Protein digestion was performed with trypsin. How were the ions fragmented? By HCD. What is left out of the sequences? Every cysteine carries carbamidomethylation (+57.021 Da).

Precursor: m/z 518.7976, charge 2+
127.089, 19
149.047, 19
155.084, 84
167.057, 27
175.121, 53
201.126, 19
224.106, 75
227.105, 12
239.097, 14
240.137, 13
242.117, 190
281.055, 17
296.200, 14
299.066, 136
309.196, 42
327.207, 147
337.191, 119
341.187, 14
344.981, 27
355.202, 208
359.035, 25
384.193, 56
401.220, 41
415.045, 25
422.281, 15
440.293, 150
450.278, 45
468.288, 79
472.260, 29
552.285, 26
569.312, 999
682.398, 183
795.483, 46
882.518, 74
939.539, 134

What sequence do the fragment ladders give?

A neutral mass of 1035.581 Da follows from the precursor at m/z 518.7976 with charge 2+.

Series: y; read from: C-terminus; start: water plus a proton (19.018):
y1 175.121: +156.103 = R
y3 401.220: +226.099 = maybe E + P; order not shown
y4 472.260: +71.040 = A
y5 569.312: +97.052 = P
y6 682.398: +113.086 = L/I
y7 795.483: +113.085 = L/I
y8 882.518: +87.035 = S
y9 939.539: +57.021 = G
What remains between the final y ion and the whole peptide (MH+)? 97.05 = P

b series read N-terminus first; origin at a proton (1.007):
b2 155.084: +154.077 = maybe G + P; order not shown
b3 242.117: +87.033 = S
b4 355.202: +113.085 = L/I
b5 468.288: +113.086 = L/I

Result: PGSLLPA<226.099>R, incomplete where a mass is shown. L = Leu or Ile.

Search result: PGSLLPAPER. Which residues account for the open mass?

Gap 226.099 -> PE (226.095)
Total: 1035.571 Da calculated, 1035.581 Da from the precursor.

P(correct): 99%
Fragment matches: 175.121 y1, 401.220 y3, 472.260 y4, 569.312 y5, 682.398 y6, 795.483 y7, 882.518 y8, 939.539 y9, 155.084 b2, 242.117 b3, 355.202 b4, 468.288 b5, 384.193 y3-NH3, 552.285 y5-NH3, 224.106 b3-H2O, 337.191 b4-H2O, 450.278 b5-H2O, 127.089 a2, 327.207 a4, 440.293 a5, 201.126 int. SL, 227.105 int. PE